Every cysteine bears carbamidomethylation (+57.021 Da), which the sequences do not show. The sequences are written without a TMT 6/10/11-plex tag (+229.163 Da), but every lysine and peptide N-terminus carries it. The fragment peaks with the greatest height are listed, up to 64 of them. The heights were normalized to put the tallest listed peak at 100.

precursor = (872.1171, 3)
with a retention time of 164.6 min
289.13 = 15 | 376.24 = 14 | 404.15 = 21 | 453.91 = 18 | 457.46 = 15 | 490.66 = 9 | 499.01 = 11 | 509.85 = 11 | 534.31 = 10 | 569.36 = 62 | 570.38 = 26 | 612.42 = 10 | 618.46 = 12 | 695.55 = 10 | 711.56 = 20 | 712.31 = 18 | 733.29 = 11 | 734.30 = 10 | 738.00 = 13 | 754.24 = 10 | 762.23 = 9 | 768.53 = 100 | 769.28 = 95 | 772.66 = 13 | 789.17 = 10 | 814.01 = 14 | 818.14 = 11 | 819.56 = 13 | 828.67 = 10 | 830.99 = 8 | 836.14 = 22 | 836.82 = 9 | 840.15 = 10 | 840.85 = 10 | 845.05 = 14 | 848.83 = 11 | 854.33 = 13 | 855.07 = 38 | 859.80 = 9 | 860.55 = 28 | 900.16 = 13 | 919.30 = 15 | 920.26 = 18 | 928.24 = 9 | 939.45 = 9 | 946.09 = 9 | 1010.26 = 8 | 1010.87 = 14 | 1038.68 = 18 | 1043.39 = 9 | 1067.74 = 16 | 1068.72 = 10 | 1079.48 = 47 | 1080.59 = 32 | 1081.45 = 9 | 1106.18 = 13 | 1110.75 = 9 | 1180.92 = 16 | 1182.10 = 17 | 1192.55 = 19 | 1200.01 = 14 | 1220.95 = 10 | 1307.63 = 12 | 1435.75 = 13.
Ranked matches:
1. LLIPLCGAIQNICWDDVDNR | very strong, 99%
Mass error: +1.9 ppm
Bond coverage: 12 of 19
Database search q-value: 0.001
Protein match: Uncharacterized protein (PAPYR_4230, A0ABQ8USV1)
Protein positions: 213-232
Organism: Paratrimastix pyriformis
Observed mass: 2613.329 Da
Stretches of unproven order: L1-I3, P4-C6, G7-A8, Q10-N11, D16-V17
Assigned peaks:
- 289.13: y2
- 404.15: y3
- 569.36: b3
- 570.38: b3 iso1
- 618.46: y5
- 733.29: y6
- 768.53: b12^2+
- 848.83: b13^2+
- 919.30: y7
- 939.45: b6
- 1067.74: b8
- 1068.72: b8 iso1
- 1079.48: y8
- 1080.59: y8 iso1
- 1106.18: b17^2+
- 1180.92: b9
- 1192.55: y9
- 1220.95: b19^2+

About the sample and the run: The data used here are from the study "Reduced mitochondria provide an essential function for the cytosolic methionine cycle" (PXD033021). Derived from Paratrimastix pyriformis. Digestion was done with trypsin. The mass spectrometer used was Orbitrap Fusion, with CID as the fragmentation method. Low-resolution MS/MS; allow 0.5 m/z on fragment masses.